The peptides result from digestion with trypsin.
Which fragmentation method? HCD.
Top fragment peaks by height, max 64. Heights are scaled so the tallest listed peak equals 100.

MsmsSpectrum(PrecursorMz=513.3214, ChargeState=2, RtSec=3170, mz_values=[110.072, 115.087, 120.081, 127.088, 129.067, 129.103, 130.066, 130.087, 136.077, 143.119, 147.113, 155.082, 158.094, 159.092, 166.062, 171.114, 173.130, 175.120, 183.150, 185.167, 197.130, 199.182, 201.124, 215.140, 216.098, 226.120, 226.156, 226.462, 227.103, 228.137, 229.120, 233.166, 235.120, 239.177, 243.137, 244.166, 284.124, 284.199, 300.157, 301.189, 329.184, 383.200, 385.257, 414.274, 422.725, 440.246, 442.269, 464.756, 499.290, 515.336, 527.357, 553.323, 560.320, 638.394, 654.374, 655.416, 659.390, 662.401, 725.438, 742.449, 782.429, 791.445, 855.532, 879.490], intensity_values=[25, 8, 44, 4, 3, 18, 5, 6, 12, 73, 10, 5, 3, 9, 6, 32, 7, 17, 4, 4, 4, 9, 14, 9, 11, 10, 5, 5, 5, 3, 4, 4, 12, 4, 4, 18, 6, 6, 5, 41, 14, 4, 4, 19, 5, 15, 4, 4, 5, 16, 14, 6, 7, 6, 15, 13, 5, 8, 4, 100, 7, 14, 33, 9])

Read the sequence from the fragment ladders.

Taking the precursor at m/z 513.3214 with its charge of 2+, we get a neutral mass of 1024.628 Da.

y ions, from the C-terminus, starting at water plus a proton (19.018):
y1 147.113: +128.095 = K
y2 244.166: +97.053 = P
y3 301.189: +57.023 = G
y4 414.274: +113.085 = L/I
y5 527.357: +113.083 = L/I
y6 655.416: +128.059 = Q
y7 742.449: +87.033 = S
y8 855.532: +113.083 = L/I
Beyond the last y ion, up to the whole peptide (MH+): 170.10 = a gap consistent with A + V, or G + L/I

b ladder as read from the N-terminus, with a proton (1.007) as the base:
b2 171.114: +170.107 = a gap consistent with A + V, or G + L/I
b3 284.199: +113.085 = L/I
b5 499.290: +215.091 = a gap consistent with N + T, or Q + S

Together the steps give {170.107}LSQLLGPK, with each open stretch written as its mass. L stands for leucine or isoleucine, which have the same mass.

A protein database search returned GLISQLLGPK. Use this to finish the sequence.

- GL: calculated 170.106, observed 170.107
Whole peptide: calculated 1024.628 Da, measured 1024.628.

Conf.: secure, 99%
Marked peaks: y7 (742.45) | a2 (143.12) | y3 (301.19) | y8 (855.53) | b2 (171.11) | y4 (414.27) | y1-H2O (129.10) | y2 (244.17) | y5 (527.36) | internal ISQ (329.18) | internal IS (201.12) | y6 (655.42) | internal SQ (216.10) | y1 (147.11) | internal IS-CO (173.13) | y1-NH3 (130.09) | b3 (284.20) | y6-NH3 (638.39) | internal GP (155.08) | b5 (499.29) | y2-H2O (226.16) | internal GP-CO (127.09) | internal LISQ (442.27)